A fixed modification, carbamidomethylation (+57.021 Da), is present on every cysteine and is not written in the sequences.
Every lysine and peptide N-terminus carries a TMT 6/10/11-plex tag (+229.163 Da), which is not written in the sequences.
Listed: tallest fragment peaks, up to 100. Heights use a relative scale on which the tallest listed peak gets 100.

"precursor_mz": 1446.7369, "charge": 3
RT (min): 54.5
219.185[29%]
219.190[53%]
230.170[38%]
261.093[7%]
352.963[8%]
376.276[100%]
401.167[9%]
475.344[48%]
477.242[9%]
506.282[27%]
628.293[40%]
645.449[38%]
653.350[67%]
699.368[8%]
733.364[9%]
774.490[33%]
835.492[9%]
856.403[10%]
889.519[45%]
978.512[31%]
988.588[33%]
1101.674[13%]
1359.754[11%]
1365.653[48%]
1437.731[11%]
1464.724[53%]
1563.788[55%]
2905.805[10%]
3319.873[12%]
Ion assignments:
- 376.276: y1
- 475.344: y2
- 645.449: y4
- 774.490: y5
- 889.519: y6
- 988.588: y7
- 1101.674: y8
- 1359.754: y10
- 1437.731: y24^2
- 506.282: b2
- 653.350: b3
- 978.512: b6
- 1365.653: b10
- 1464.724: b11
- 1563.788: b12
- 401.167: internal-PSDT
- 628.293: internal-PSDTNI
- 230.170: intact tag
Proposed peptide: EFFPLDESGNVVPSDTNILDTWAAMEELVDEGLVK
Chance of being right: 0.90
Modified residues: only the fixed ones | Monoisotopic mass: 4337.1707 Da | Mass error: +4.2 ppm | From protein: Aldo-keto reductase family 1 member B1 (AKR1B1, P15121) | Protein's organism: Homo sapiens | Neutral mass: 4337.189 Da

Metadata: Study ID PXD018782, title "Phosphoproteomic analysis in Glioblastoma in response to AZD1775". Sample species: Homo sapiens. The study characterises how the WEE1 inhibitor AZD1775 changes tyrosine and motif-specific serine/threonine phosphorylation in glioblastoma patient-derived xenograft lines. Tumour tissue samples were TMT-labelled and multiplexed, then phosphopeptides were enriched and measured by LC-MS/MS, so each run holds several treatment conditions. Proteins were cut into peptides with trypsin. The spectra were recorded with HCD fragmentation.